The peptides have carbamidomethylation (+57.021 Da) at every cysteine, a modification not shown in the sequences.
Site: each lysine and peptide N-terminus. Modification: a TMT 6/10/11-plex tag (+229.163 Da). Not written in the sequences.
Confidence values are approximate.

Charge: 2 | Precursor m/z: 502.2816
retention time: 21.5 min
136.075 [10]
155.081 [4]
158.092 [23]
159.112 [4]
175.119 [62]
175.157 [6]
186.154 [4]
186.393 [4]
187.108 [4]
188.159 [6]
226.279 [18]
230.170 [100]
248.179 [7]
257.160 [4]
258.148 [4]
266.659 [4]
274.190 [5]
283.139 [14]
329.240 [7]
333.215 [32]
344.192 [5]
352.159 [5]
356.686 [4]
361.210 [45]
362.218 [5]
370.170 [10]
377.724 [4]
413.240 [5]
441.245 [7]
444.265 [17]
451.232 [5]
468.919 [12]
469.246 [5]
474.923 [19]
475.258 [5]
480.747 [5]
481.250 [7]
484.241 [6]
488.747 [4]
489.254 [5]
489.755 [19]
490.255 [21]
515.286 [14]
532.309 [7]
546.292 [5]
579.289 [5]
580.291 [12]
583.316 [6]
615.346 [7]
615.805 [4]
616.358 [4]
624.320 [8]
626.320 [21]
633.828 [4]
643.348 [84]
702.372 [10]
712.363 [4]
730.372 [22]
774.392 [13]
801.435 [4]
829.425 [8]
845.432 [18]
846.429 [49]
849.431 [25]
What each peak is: 175.119 [y1]; 274.190 [y2]; 546.292 [y5]; 361.210 [b1]; 515.286 [b3]; 643.348 [b4]; 730.372 [b5]; 158.092 [y1-NH3]; 257.160 [y2-NH3]; 344.192 [y3-NH3]; 626.320 [b4-NH3]; 712.363 [b5-H2O]; 333.215 [a1]; 615.346 [a4]; 283.139 [internal PGQ]; 370.170 [internal PGQS]; 230.170 [tag ion]
What it could be:
- MPGQSVR - confident
Mods: only the fixed ones; Monoisotopic mass: 1002.5483 Da; Precursor mass error: +0.3 ppm; Share of listed intensity explained: 52%; Cleavages seen: 6 of 6; Taxon: Homo sapiens

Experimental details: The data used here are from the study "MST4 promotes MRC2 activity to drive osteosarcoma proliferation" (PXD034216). The sample was prepared from Homo sapiens. Conditions of this sample: strain: SaOS-2; material: osteosarcoma cells; tmt mix: MST4 overexpression and empty vector control, three replicates each. Digestion of the proteins employed trypsin. The fragmentation method was HCD, and the measurements were made on Orbitrap Fusion.